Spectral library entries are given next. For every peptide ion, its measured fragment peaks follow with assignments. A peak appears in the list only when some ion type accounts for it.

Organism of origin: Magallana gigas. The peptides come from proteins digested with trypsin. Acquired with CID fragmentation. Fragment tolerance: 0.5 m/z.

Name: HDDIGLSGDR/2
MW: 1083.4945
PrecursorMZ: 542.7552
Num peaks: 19
175.2 9 y1
253.2 27 b2
347.3 5 y3
350.3 11 b3-H2O or y7-H2O^2+
368.2 17 b3
434.3 18 y4
435.4 5 y4 isotope
481.2 21 b4
482.3 6 b4 isotope
533.6 100 parent-H2O^2+
604.4 47 y6
605.4 8 y6 isotope
651.4 7 b6
717.5 31 y7
718.5 8 y7 isotope
832.5 59 y8
833.6 18 y8 isotope
947.5 41 y9
948.5 13 y9 isotope
P(correct): 0.99

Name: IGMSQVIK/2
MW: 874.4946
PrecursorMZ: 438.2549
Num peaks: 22
130.1 3 y1-NH3
147.1 13 y1
171.2 16 b2
260.3 9 y2
302.2 4 b3
353.3 14 y6^2+
359.3 4 y3
361.3 6 a4
381.7 3 y7^2+
429.1 47 parent-H2O^2+
487.4 6 y4
574.4 57 y5
575.4 12 y5 isotope
599.3 6 b6-NH3
616.3 8 b6
705.4 90 y6
706.5 23 y6 isotope
711.4 9 b7-H2O
729.4 30 b7
730.5 7 b7 isotope
762.4 100 y7
763.5 25 y7 isotope
P(correct): 0.99

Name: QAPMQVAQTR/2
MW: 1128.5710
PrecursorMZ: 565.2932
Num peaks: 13
175.2 4 y1
276.3 4 y2
404.3 6 y3
465.9 29 y8^2+
475.4 17 y4
539.4 3 b5-NH3
556.6 100 parent-H2O^2+
574.4 4 y5
638.3 13 b6-NH3
702.5 3 y6
709.3 3 b7-NH3
930.5 11 y8
931.6 2 y8 isotope
P(correct): 0.99

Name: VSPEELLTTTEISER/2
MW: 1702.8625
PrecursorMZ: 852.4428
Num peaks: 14
391.3 26 y3
504.3 15 y4
633.4 21 y5
734.4 38 y6
750.6 25 y13-H2O^2+ or b7-H2O
759.6 100 y13^2+
768.4 29 b7
835.5 59 y7
836.6 16 y7 isotope
841.5 8 a8
936.6 66 y8
1049.7 27 y9
1162.8 8 y10
1200.6 8 b11
P(correct): 0.99